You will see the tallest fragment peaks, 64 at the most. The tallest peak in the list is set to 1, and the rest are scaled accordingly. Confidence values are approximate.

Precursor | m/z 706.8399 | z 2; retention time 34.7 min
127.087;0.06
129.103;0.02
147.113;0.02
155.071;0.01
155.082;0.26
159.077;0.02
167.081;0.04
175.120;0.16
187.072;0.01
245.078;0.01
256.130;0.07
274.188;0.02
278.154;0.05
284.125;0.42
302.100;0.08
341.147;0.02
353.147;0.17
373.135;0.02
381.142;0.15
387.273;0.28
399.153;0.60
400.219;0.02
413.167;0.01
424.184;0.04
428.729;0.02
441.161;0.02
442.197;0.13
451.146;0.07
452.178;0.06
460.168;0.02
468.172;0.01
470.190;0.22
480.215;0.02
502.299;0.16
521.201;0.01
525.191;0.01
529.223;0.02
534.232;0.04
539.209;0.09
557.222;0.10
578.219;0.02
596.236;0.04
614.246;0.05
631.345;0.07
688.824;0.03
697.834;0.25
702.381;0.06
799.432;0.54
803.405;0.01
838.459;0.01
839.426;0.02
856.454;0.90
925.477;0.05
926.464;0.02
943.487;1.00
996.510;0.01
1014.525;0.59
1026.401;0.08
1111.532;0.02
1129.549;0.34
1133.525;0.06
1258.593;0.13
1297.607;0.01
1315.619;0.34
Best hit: PGEDASGPAEDLVR
Confidence: confident
PTMs: none
Calculated monoisotopic mass: 1411.6579 Da
Mass error: +5.2 ppm
From protein: Rab11 family-interacting protein 1 (RAB11FIP1, Q6WKZ4)
Protein positions: 472-485
Taxon: Homo sapiens
Measured neutral mass: 1411.665 Da
Stretches of unproven order: none
Annotation:
| m/z | ion |
|---|---|
| 175.120 | y1 |
| 274.188 | y2 |
| 387.273 | y3 |
| 502.299 | y4 |
| 631.345 | y5 |
| 702.381 | y6 |
| 799.432 | y7 |
| 400.219 | y7^2 |
| 856.454 | y8 |
| 428.729 | y8^2 |
| 943.487 | y9 |
| 1014.525 | y10 |
| 1129.549 | y11 |
| 1258.593 | y12 |
| 1315.619 | y13 |
| 155.082 | b2 |
| 284.125 | b3 |
| 399.153 | b4 |
| 470.190 | b5 |
| 557.222 | b6 |
| 614.246 | b7 |
| 1026.401 | b11 |
| 839.426 | y8-NH3 |
| 925.477 | y9-H2O |
| 926.464 | y9-NH3 |
| 996.510 | y10-H2O |
| 1111.532 | y11-H2O |
| 1297.607 | y13-H2O |
| 381.142 | b4-H2O |
| 452.178 | b5-H2O |
| 539.209 | b6-H2O |
| 596.236 | b7-H2O |
| 127.087 | a2 |
| 256.130 | a3 |
| 442.197 | a5 |
| 697.834 | parent-H2O^2 |
| 159.077 | int AS |
| 187.072 | int GE |
| 245.078 | int ED |
| 302.100 | int GED |
| 373.135 | int GEDA |
| 413.167 | int PAED |

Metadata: Sample from Homo sapiens. Protein cleavage by trypsin. The method of fragmentation was HCD.